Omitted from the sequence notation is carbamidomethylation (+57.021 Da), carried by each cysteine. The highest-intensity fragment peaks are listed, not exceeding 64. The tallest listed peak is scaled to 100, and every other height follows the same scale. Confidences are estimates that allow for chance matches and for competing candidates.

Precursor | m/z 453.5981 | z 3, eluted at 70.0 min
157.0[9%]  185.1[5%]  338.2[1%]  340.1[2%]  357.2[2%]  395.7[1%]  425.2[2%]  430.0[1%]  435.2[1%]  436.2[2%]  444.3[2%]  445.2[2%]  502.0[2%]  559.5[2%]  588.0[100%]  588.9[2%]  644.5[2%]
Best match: AIGDIVAGPPLAHK
Probability: 90%
Modifications: none
Molecular formula: C62H103N17O17
Theoretical neutral mass: 1357.7718 Da
Cleavages seen: 2 of 13
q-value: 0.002
From protein: Dihydrolipoyl dehydrogenase (HNR31_000918, A0A7W0BXL3)
Residues: 311-324
Organism: Thermaerobacillus caldiproteolyticus
Observed mass: 1357.772 Da
Peptide ends: one end was not made by the enzyme
Order taken from the database: A1-I2, G3-D4, I5-K14
Peaks accounted for: {"y10++": 502.0, "y12++": 588.0, "b2": 185.1, "a2": 157.0}

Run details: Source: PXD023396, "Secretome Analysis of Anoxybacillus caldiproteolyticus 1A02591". Derived from Thermaerobacillus caldiproteolyticus. Experimental condition: strain: 1A02591; material: culture supernatant (secretome); medium: casein medium (0.3% casein, 0.2% yeast extract, artificial seawater, pH 7.5); time: 12 h growth at 55°C; extract: TCA/acetone precipitated proteins, trypsin digest; genome: JAEILW000000000. The proteins underwent trypsin digestion. Spectra from LTQ Orbitrap Elite, fragmentation method CID. Expect fragment mass errors of up to 0.5 m/z.